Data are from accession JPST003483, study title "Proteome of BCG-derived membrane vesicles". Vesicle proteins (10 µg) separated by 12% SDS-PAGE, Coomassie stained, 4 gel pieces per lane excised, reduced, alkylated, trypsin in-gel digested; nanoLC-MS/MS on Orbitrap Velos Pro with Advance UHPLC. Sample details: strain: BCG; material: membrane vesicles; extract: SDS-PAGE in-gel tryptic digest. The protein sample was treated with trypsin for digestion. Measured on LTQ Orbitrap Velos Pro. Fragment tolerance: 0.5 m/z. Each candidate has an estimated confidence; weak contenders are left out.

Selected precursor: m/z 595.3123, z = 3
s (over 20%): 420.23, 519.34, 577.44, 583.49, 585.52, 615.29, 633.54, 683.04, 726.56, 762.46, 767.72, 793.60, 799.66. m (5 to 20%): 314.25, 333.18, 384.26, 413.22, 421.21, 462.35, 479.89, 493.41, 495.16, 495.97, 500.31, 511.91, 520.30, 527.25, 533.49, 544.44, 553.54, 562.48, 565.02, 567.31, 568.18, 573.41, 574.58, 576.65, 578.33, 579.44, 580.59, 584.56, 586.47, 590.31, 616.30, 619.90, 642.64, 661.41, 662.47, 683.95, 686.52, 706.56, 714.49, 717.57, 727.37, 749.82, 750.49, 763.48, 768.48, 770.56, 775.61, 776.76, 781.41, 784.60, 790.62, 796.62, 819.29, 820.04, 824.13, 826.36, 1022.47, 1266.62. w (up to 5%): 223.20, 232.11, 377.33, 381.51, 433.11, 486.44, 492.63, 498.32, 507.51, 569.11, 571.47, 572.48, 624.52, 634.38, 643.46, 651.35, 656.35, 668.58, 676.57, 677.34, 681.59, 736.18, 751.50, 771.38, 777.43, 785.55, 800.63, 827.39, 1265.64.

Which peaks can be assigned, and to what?
- y2 +GR, 232.11
- y3 +T, 333.18
- y4 +S, 420.23
- y5 +V, 519.34
- y6 +A, 590.31
- y7 +A, 661.41
- y8 +T, 762.46
- y10 2+ +PV, 479.89
- y13 2+ +PGG, 585.52
- y15 2+ +SD, 686.52
- y17 2+ +DV, 793.60
- b3 +VVD, 314.25
- b4 +V, 413.22
- b5 +S, 500.31
- b6 +D, 615.29
- b9 +PGG, 826.36
- b10 2+ +P, 462.35
- b11 +V, 1022.47
- b11 2+, 511.91
- b12 2+ +T, 562.48
- b14 +AA, 1265.64
- b14 2+, 633.54
- b15 2+ +V, 683.04
- b16 2+ +S, 726.56
- y14-H2O, 1266.62
- y17-H2O 2+, 784.60
- b12-H2O 2+, 553.54
- y4 M+1, 421.21
- y5 M+1, 520.30
- b6 M+1, 616.30
- y7 M+1, 662.47
- y8 M+1, 763.48
- b9 M+1, 827.39

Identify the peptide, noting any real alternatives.
VVDVSDPGGPVTAAVSTGR - 99%

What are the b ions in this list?
b3, b4, b5, b6, b9, b10, b11, b12, b14, b15 and b16.

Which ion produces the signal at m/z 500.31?
Identity of m/z 500.31: b5 - the first 5 residues (VVDVS), charge 1+.

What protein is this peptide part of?
Type 1 encapsulin shell protein (enc, I6WZG6), residues 36 to 54.

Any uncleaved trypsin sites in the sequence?
Zero missed sites.